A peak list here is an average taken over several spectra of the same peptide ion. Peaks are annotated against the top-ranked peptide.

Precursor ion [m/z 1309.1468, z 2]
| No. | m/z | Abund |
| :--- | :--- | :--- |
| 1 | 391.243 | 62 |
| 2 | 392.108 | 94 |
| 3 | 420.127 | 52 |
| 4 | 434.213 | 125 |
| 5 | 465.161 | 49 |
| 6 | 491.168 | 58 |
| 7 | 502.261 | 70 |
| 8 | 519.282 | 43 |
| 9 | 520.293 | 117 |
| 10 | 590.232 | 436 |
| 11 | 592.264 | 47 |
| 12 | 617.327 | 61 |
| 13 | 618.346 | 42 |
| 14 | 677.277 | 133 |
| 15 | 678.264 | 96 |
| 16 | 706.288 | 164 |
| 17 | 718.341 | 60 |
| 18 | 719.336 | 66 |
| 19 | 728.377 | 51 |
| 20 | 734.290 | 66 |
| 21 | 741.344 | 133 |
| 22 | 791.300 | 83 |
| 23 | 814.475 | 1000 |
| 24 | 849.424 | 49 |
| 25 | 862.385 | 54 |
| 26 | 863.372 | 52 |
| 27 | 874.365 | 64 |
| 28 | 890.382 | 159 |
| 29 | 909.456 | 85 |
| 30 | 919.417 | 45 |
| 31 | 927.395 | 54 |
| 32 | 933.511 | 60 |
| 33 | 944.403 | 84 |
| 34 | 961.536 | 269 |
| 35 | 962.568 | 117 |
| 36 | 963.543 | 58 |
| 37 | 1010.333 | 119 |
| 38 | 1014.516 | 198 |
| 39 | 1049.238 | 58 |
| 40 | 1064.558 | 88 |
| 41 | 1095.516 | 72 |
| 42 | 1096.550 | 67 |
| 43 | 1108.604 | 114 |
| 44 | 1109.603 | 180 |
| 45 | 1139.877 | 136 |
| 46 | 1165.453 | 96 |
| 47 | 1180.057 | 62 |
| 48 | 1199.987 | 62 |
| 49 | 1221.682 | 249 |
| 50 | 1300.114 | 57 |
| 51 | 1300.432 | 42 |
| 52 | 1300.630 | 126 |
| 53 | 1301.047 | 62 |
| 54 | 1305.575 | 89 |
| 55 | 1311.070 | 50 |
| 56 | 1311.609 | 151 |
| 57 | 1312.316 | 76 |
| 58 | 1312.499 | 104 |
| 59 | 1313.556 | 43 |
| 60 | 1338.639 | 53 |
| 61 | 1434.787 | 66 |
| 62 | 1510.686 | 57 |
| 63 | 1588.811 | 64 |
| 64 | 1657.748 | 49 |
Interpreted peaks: y3 at 391.243, y4 at 519.282, y5 at 618.346, y7 at 814.475, y8 at 961.536, y9 at 1108.604, y10 at 1221.682, y18^2+ at 1014.516, b3 at 392.108, b4 at 491.168, b5 at 590.232, b6 at 677.277, b7 at 734.290, b8 at 791.300, b9 at 890.382, y4-NH3 at 502.261, y16-H2O^2+ at 933.511, a7 at 706.288, a9 at 862.385, precursor-H2O^2+ at 1300.114, precursor-NH3^2+ at 1300.630, int C[Carbamidomethyl]C[Carbamidomethyl]V at 420.127
Sequences that fit:
1. AC[Carbamidomethyl]C[Carbamidomethyl]VVSGGVYEN[Deamidated]VLFFPVVQMLK (prob. 0.99)
Molecular formula: C119H185N27O33S3
Monoisotopic mass: 2616.2790 Da
Bond coverage: 14 of 22
Residues the ladder does not order: A1-C3, Y10-V13, P17-V18, M21-K23

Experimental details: Organism(s): Zea mays. Peptides were fragmented with CID.